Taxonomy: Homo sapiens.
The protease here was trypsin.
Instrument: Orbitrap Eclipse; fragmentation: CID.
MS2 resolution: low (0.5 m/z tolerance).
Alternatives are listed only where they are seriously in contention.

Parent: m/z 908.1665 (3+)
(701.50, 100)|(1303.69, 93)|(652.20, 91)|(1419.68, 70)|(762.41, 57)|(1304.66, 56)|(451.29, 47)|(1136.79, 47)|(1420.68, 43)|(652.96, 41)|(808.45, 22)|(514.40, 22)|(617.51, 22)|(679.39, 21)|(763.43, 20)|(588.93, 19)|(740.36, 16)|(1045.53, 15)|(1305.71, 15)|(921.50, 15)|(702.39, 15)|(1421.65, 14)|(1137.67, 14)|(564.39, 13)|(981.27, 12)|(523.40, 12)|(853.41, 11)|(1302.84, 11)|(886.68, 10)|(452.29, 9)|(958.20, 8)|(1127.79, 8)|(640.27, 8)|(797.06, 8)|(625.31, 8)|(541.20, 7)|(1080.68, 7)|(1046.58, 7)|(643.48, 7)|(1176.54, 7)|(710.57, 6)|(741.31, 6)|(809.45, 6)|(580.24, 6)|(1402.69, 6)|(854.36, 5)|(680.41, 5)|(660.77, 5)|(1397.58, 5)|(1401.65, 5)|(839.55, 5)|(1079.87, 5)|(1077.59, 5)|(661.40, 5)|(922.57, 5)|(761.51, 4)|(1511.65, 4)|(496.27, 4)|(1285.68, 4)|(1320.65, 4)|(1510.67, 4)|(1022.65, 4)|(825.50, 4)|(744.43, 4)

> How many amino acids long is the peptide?
20 residues long.

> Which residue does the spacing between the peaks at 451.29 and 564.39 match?
They sit 113.10 apart, and that matches leucine or isoleucine (L/I) (residue mass 113.08).

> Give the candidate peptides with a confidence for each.
[+304.2071]-EQSLPSVMGSVPEGVLEDIK[+304.2071] - high

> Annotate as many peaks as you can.
y1+ (451.29); y1+ iso1 (452.29); b7++ (523.40); y2+ (564.39); b8++ (588.93); b9++ (617.51); y9++ or b10-H2O++ (652.20); b10++ (660.77); y3-H2O+ (661.40); y3+ (679.39); y3+ iso1 (680.41); b11-H2O++ (701.50); b11++ (710.57); b4-H2O+ (744.43); b4+ (762.41); b4+ iso1 (763.43); y4+ (808.45); y4+ iso1 (809.45); y13++ (839.55); y5+ (921.50); y5+ iso1 (922.57); b16++ (958.20); y16++ (981.27); b17++ (1022.65); b7+ (1045.53); b7+ iso1 (1046.58); y7+ (1077.59); b19++ (1136.79); b8+ (1176.54); y9-H2O+ (1285.68); y9+ (1303.69); y9+ iso1 (1304.66); b10+ (1320.65); b11-H2O+ (1401.65); b11+ (1419.68); b11+ iso1 (1420.68)

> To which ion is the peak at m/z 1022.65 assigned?
It is b17++ at m/z 1022.65: the first 17 residues (EQSLPSVMGSVPEGVLE), charge 2+.

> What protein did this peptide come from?
Actin-related protein 10 (ACTR10, Q9NZ32), residues 192 to 211.

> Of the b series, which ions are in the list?
b4, b7, b8, b9, b10, b11, b16, b17 and b19.